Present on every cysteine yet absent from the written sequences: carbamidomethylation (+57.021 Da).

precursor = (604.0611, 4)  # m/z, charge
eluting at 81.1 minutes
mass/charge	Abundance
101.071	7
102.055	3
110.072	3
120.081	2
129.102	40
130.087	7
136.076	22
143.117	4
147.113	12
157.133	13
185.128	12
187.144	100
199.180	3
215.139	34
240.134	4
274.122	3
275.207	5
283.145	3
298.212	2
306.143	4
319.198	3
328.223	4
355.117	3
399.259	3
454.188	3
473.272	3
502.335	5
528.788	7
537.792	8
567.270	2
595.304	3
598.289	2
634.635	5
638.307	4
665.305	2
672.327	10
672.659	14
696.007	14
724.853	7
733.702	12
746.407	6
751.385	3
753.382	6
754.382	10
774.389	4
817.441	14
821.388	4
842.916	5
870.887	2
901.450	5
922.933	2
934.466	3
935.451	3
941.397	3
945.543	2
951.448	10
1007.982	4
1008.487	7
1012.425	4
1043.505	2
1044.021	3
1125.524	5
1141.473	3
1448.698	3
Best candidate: TLLALGCHVGMADEKAEDNLKK - confident, 99%
Mods: only the fixed ones; Formula: C102H173N29O34S2; Precursor error: +0.5 ppm; Explained intensity: 77%; Cleavages seen: 16 of 21; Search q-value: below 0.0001; From protein: Ryanodine receptor 1 (Ryr1, E9PZQ0); Protein's organism: Mus musculus
Interpreted peaks:
y1+ +K 147.113
y2+ +K 275.207
y4+ +NL 502.335
y6+ +ED 746.407
y7+ +A 817.441
y8+ +K 945.543
y8++ 473.272
y9++ +E 537.792
y10++ +D 595.304
y13+ +GMA 1448.698
y13++ 724.853
y14++ +V 774.389
y15++ +H 842.916
y16++ +C 922.933
y17++ +G 951.448
y17+++ 634.635
y18++ +L 1007.982
y18+++ 672.327
y19++ +A 1043.505
y19+++ 696.007
y20+++ +L 733.702
b2+ +TL 215.139
b3+ +L 328.223
b4+ +A 399.259
y1-H2O+ 129.102
y1-NH3+ 130.087
y9-H2O++ 528.788
a2+ 187.144
internal LA-CO 157.133
internal LA 185.128
internal LLA 298.212
internal GCH 355.117
internal GCHV 454.188
E immonium 102.055
H immonium 110.072
y18+++ isotope 672.659
y18++ isotope 1008.487

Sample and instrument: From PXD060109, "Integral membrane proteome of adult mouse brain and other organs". The sample analysed here came from Mus musculus. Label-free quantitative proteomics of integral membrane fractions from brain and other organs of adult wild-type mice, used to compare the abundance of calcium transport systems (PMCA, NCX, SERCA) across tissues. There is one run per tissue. Sample conditions: genotype: wild type; material: skeletal muscle; extract: integral membrane fraction (carbonate-extracted); time: adult. The proteins had been digested by trypsin.